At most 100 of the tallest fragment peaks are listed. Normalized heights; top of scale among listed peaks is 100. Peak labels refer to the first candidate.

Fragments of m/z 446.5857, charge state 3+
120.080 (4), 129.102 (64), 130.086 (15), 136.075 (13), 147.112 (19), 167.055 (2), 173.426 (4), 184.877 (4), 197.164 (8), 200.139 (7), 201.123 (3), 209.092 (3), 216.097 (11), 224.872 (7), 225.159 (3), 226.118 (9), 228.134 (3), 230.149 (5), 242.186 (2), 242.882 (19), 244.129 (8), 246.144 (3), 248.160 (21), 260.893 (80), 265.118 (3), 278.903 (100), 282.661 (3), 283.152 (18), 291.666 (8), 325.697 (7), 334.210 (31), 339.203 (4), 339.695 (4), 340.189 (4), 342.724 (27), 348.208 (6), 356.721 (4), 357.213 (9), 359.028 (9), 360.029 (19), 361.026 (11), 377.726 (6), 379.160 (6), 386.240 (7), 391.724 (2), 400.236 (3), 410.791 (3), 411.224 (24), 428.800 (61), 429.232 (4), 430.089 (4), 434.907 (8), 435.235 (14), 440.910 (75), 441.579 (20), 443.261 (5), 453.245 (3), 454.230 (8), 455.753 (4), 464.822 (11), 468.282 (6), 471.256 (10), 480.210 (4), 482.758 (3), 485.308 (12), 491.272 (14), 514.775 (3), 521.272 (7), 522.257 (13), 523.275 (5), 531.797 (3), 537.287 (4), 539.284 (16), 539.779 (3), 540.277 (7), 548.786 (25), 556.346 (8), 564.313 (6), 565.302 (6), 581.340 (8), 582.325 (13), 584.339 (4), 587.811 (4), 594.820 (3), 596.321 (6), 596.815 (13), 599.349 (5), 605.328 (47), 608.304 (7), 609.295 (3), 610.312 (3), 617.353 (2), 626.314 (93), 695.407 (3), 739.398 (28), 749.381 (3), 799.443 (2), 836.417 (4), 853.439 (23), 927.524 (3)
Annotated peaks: {"y1": 147.112, "y2": 248.160, "y3": 411.224, "y4": 539.284, "y5": 626.314, "y6": 739.398, "y7": 853.439, "y8^2": 491.272, "y9^2": 548.786, "y10^2": 605.328, "b2": 242.186, "b3": 357.213, "b4": 485.308, "b5": 599.349, "b6^2": 356.721, "b7^2": 400.236, "b8": 927.524, "b10^2": 596.321, "y1-H2O": 129.102, "y1-NH3": 130.086, "y2-H2O": 230.149, "y4-H2O": 521.272, "y4-NH3": 522.257, "y5-H2O": 608.304, "y7-NH3": 836.417, "y8-NH3^2": 482.758, "y9-H2O^2": 539.779, "y10-NH3^2": 596.815, "b2-NH3": 225.159, "b3-H2O": 339.203, "b3-NH3": 340.189, "b4-NH3": 468.282, "b5-H2O": 581.340, "b5-NH3": 582.325, "b5-NH3^2": 291.666, "b6-NH3": 695.407, "b6-NH3^2": 348.208, "b7-NH3^2": 391.724, "b8-NH3^2": 455.753, "b9-NH3^2": 537.287, "b10-NH3^2": 587.811, "prec-NH3^3": 440.910, "internal NI-CO": 200.139, "internal IS": 201.123, "internal SQ": 216.097, "internal NI": 228.134, "internal DK": 244.129, "internal YT": 265.118, "internal SQY": 379.160, "internal KNIS": 443.261, "internal LDKN": 471.256, "internal SQYT": 480.210, "immonium Y": 136.075}
Suggested sequence: KLDKNISQYTK
Conf.: 99%
Modified residues: none; Elemental formula: C59H100N16O19; Monoisotopic mass: 1336.7351 Da; Precursor error: +0.2 ppm; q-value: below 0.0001; Neutral mass: 1336.735 Da; Residues the ladder does not order: none

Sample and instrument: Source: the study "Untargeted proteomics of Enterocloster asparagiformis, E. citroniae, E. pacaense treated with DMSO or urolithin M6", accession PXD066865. Recorded for this sample: material: cell lysate; treatment: vehicle (DMSO); time: 4 h. Enzymatic digestion was performed using trypsin. MS instrument: Orbitrap Fusion.